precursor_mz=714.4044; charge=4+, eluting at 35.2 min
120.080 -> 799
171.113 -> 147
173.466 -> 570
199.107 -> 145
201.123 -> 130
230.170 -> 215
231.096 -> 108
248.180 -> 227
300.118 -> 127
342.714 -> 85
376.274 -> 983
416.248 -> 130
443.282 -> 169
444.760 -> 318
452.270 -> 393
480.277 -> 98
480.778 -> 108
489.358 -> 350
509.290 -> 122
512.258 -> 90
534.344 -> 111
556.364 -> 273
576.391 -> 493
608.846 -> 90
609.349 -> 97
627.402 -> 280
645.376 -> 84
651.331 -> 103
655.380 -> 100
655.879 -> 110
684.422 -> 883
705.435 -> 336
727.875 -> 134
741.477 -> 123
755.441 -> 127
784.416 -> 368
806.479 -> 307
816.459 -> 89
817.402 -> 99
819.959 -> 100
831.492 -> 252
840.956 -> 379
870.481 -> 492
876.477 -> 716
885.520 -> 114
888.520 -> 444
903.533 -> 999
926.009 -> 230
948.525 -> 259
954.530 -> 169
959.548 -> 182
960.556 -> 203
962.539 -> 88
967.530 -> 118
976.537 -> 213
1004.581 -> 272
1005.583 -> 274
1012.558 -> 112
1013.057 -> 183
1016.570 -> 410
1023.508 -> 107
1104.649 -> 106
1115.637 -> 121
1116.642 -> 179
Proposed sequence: unknown

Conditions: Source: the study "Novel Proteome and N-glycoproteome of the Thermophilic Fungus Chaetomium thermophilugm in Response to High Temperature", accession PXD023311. This sample is of Thermochaetoides thermophila origin. Experimental condition: strain: CGMCC 3.17990; material: mycelium; medium: CCM medium; time: 3 days growth; temperature: 30, 50 and 55 °C mixed in one TMT set; fraction: 1. Peptides were produced with trypsin as the protease. Setup: Q Exactive Plus, HCD.